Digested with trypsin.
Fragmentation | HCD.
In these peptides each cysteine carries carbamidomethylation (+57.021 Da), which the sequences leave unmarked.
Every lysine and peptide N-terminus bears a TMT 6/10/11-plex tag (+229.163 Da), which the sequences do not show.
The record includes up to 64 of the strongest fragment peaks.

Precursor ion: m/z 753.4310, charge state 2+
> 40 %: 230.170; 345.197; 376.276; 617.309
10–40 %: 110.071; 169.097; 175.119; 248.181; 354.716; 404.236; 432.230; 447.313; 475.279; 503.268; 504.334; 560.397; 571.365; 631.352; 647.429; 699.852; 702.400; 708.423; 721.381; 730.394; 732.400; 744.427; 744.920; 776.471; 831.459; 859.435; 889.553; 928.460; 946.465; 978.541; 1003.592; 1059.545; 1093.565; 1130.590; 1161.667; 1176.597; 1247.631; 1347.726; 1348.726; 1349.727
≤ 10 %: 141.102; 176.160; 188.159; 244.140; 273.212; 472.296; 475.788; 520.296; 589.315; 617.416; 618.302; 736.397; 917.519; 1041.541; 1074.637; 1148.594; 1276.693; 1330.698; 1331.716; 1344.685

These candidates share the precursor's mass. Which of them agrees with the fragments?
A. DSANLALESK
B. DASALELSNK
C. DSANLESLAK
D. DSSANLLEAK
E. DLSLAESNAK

C, i.e. DSANLESLAK. Looking at matched b and y ions, we get 12 for A, 6 for B, 18 for C, 8 for D and 6 for E.

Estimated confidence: very strong, 99%
Peak annotations:
mz,ion
230.170,cleaved tag
345.197,b1
376.276,y1
404.236,a2
432.230,b2
447.313,y2
503.268,b3
560.397,y3
589.315,a4
617.309,b4
647.429,y4
702.400,a5
730.394,b5
744.427,precursor-18^2+
744.920,precursor-17^2+
776.471,y5
859.435,b6
889.553,y6
928.460,b7-18
946.465,b7
1003.592,y7
1041.541,b8-18
1059.545,b8
1074.637,y8
1130.590,b9
1161.667,y9